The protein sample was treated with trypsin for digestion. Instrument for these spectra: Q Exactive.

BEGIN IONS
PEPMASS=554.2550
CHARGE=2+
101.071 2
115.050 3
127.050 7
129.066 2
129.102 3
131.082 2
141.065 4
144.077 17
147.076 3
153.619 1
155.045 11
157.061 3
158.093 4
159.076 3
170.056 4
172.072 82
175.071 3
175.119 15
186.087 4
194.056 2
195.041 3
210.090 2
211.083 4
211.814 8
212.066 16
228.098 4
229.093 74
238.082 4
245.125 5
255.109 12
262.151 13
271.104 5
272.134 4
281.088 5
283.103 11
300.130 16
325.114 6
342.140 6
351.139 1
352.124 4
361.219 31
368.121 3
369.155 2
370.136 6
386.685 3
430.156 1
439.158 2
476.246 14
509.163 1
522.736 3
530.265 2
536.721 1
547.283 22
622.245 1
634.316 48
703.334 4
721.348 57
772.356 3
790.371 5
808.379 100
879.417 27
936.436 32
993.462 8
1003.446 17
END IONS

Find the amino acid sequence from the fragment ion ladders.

A precursor at m/z 554.2550 with charge 2+ means a neutral mass of 1106.495 Da.

y ions, from the C-terminus, starting at water plus a proton (19.018):
y1 175.119: +156.101 = R
y2 262.151: +87.032 = S
y3 361.219: +99.068 = V
y4 476.246: +115.027 = D
y5 547.283: +71.037 = A
y6 634.316: +87.033 = S
y7 721.348: +87.032 = S
y8 808.379: +87.031 = S
y9 879.417: +71.038 = A
y10 936.436: +57.019 = G
y11 993.462: +57.026 = G
From the final y ion to the whole peptide (MH+): 114.04 = N

b fragments, read from the N-terminus, starting with one proton (1.007):
b2 172.072: +171.065 = maybe G + N; order not shown
b3 229.093: +57.021 = G
b4 300.130: +71.037 = A

The spectrum matches NGGASSSADVSR, whose calculated mass is 1106.495 Da.

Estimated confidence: high
Peak annotations:
101.07 int(GA-CO)
115.05 int(GG)
129.07 int(GA)
131.08 int(AS-CO)
141.07 int(AS-H2O)
144.08 a2
147.08 int(SS-CO)
155.05 b2-NH3
157.06 int(SS-H2O)
158.09 y1-NH3
159.08 int(AS)
172.07 b2
175.07 int(SS)
175.12 y1
186.09 int(GGA)
211.08 b3-H2O
212.07 b3-NH3
229.09 b3
245.13 y2-NH3
262.15 y2
272.13 a4
283.10 b4-NH3
300.13 b4
361.22 y3
369.16 b5-H2O
370.14 b5-NH3
476.25 y4
547.28 y5
634.32 y6
703.33 y7-H2O
721.35 y7
790.37 y8-H2O
808.38 y8
879.42 y9
936.44 y10
993.46 y11